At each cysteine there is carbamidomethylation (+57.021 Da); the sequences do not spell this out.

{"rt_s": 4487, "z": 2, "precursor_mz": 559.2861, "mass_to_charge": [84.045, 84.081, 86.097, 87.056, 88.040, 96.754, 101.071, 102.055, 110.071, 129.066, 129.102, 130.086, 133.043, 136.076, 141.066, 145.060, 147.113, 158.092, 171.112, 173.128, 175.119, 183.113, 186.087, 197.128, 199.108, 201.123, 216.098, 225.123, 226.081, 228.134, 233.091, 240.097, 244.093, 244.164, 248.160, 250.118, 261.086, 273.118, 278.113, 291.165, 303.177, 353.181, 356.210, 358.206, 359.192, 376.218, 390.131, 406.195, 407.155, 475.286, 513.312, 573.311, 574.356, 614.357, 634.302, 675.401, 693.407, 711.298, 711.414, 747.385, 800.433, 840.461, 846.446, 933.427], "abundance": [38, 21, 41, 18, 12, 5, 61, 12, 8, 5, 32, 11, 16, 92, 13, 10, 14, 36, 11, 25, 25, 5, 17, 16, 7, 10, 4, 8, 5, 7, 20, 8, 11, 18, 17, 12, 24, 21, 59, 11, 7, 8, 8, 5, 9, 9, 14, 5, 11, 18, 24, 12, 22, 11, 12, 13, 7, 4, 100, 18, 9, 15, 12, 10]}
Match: YNEPTPIQR
Match probability: 99%
Modified residues: none
Molecular formula: C49H76N14O16
Calculated mass: 1116.5564 Da
Bonds covered: 6 of 8
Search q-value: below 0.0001
Source protein: Probable ATP-dependent RNA helicase DDX23 (TRIADDRAFT_50105, B3RQJ1)
Residues the ladder does not order: Y1-N2, P6-I7
Annotated peaks:
mz,ion
84.045,imm. E-18
86.097,imm. L/I
87.056,imm. N
101.071,imm. Q
102.055,imm. E
136.076,imm. Y
158.092,y1-17
171.112,int(PT-28)
175.119,y1
199.108,int(PT)
216.098,int(NE-28)
226.081,int(NE-18)
244.093,int(NE)
250.118,a2
261.086,b2-17
278.113,b2
303.177,y2
356.210,y6(2+)
390.131,b3-17
407.155,b3
513.312,y4
614.357,y5
693.407,y6-18
711.414,y6
840.461,y7
Probable co-eluting peptide: QLQQETNCTVVQTK (3+), giving y1 147.113, y2 248.160, y3 376.218, y4 475.286, y5 574.356, y6 675.401

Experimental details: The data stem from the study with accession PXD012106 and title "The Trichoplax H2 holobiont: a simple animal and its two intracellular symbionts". This one is from Trichoplax sp. H2. Sample conditions: material: whole animals. Protein cleavage by trypsin. Instrument: Q Exactive, HCD.